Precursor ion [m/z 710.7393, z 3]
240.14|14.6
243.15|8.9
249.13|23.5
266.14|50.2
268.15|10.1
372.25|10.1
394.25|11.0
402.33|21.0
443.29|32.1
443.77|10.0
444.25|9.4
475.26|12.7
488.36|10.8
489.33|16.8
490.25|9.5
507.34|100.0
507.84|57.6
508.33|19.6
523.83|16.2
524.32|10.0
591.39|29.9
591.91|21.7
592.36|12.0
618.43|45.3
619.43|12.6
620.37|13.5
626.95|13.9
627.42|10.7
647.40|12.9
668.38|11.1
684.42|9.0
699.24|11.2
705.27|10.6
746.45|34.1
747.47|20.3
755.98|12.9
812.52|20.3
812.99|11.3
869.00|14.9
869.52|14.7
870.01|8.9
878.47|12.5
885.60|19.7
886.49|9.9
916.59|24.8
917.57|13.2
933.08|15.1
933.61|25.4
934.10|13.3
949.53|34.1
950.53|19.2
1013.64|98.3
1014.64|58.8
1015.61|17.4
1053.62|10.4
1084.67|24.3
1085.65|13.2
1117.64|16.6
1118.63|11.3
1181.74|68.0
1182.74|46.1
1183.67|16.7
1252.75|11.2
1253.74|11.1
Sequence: HQKIIEEAPAPGIKSEVRK
Estimated probability: 99%
Close rivals: nothing close
Mods: none
Molecular formula: C94H160N28O28
Monoisotopic mass: 2129.1957 Da
Bonds covered: 12 of 18
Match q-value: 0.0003
Organism: Homo sapiens
Observed mass: 2129.196 Da
Peak annotations:
- 249.13: b2-NH3
- 266.14: b2
- 394.25: b3
- 402.33: y3
- 475.26: b8^2
- 489.33: b4-H2O
- 507.34: b4 or y9^2
- 523.83: b9^2
- 591.39: y11^2
- 618.43: y5
- 619.43: y5 isotope
- 620.37: b5
- 626.95: y12^2
- 746.45: y6
- 747.47: y6 isotope
- 755.98: y14^2
- 812.52: y15^2
- 869.00: y16^2
- 878.47: b7
- 916.59: y8
- 917.57: y8 isotope
- 933.08: y17^2
- 949.53: b8
- 950.53: b8 isotope
- 1013.64: y9
- 1014.64: y9 isotope
- 1084.67: y10
- 1085.65: y10 isotope
- 1117.64: b10
- 1118.63: b10 isotope
- 1181.74: y11
- 1182.74: y11 isotope
- 1252.75: y12

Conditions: Biological source: Homo sapiens. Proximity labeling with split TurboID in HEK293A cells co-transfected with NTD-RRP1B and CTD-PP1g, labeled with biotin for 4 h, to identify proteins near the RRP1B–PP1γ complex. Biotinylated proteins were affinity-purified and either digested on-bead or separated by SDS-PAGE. Sample conditions: strain: HEK293A; material: cells; genotype: co-transfected NTD-RRP1B and CTD-PP1g split TurboID; treatment: biotin labeling; time: 4 h biotin labeling; extract: streptavidin affinity purification, on-bead digestion. Proteins were cut into peptides with trypsin. Peptides were fragmented with HCD and the spectra were recorded on LTQ Orbitrap. Low-resolution MS/MS; allow 0.5 m/z on fragment masses.